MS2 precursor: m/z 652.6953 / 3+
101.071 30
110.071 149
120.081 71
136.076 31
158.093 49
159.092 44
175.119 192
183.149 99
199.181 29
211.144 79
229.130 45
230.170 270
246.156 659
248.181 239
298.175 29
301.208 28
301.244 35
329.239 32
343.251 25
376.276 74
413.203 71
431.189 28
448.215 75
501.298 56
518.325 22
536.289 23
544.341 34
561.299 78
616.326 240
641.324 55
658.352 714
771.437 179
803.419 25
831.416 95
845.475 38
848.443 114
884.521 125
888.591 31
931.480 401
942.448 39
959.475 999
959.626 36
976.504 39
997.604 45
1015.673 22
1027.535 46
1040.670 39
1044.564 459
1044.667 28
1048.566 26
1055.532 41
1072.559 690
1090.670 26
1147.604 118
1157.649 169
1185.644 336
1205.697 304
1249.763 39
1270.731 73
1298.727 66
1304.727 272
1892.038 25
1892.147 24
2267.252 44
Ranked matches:
- (+229.16)-RDDGTGQLLLPLSDAR | 99%
PTMs: a TMT 6/10/11-plex tag on the N-terminus | Chemical formula: C80[13C]4H143N24[15N]O28 | Error: +0.1 ppm | Explained intensity: 76% | Cleavages seen: 11 of 15 | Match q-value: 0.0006 | Protein: Plectin (PLEC, Q15149) | Position in protein: 4003-4018 | Protein's organism: Homo sapiens | Measured neutral mass: 1955.064 Da
Fragment annotation: 101.071 Q immonium, 158.093 y1-17, 175.119 y1, 183.149 int. LP-28, 211.144 int. LP, 229.130 y2-17, 230.170 tag ion, 246.156 y2, 298.175 int. PLS, 413.203 int. PLSD, 431.189 y4-17, 448.215 y4, 501.298 b2, 561.299 y5, 616.326 b3, 641.324 y6-17, 658.352 y6, 771.437 y7, 803.419 a6, 831.416 b6, 884.521 y8, 931.480 a7, 942.448 b7-17, 959.475 b7, 997.604 y9, 1044.564 a8, 1055.532 b8-17, 1072.559 b8, 1157.649 a9, 1185.644 b9, 1270.731 a10, 1298.727 b10

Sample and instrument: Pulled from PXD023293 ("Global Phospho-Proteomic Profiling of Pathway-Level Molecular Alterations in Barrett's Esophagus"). Source species: Homo sapiens. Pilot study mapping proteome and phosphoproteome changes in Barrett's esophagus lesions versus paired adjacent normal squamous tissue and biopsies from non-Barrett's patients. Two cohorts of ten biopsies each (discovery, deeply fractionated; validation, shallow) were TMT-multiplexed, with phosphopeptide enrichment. Sample details: material: esophageal biopsy; multiplexed: Barrett's esophagus, paired adjacent normal and non-Barrett's control biopsies. The peptides result from digestion with trypsin. Mass spectrometer used: Q Exactive HF-X. These are deconvoluted peaks, so an ion of higher charge, the precursor included, can appear at its 1+ m/z.